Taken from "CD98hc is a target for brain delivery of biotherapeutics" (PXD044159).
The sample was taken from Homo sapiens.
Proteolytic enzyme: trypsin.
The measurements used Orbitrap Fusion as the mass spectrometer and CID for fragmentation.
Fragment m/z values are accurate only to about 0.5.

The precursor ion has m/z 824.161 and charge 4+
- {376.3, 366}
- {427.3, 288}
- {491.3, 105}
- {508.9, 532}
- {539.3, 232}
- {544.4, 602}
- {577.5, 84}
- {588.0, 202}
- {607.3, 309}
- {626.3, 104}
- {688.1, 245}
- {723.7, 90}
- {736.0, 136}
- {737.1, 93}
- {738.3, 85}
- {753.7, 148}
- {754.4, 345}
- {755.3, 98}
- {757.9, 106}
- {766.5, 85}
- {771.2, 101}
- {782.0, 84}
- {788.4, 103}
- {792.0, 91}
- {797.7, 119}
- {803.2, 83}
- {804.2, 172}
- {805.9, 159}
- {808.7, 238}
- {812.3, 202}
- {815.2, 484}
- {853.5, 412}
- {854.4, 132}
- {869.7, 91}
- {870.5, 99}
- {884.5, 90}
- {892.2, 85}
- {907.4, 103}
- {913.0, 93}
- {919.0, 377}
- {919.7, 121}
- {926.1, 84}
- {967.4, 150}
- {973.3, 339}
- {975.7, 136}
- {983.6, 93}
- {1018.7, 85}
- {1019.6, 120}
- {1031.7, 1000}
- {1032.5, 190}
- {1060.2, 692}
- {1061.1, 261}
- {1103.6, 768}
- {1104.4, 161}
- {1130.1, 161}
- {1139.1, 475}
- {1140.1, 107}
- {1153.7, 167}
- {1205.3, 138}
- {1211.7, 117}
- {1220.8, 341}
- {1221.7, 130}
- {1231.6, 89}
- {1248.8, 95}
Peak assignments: 376.3 = y1 +K(tmt); 539.3 = y2 +Y; 884.5 = y5 +SEE; 926.1 = y14²⁺; 1031.7 = y16²⁺ +PN; 1060.2 = y17²⁺ +G; 1103.6 = y18²⁺ +S; 1139.1 = y19²⁺ +A; 1220.8 = y20²⁺ +Y; 626.3 = b4; 754.4 = b5 +Q; 853.5 = b6 +V; 508.9 = b7²⁺ +Y; 544.4 = b8²⁺ +A; 1231.6 = b10 +SG; 1205.3 = b21²⁺; 1248.8 = b22²⁺ +S; 755.3 = b5 isotope; 854.4 = b6 isotope
Potential peptides:
- (tmt)-LDPAQVYASGPNAWDTAVHDASEEYK(tmt) at M+1, 0.85
Theoretical neutral mass: 3291.6090 Da
Intensity explained: 49%
Protein's organism: Homo sapiens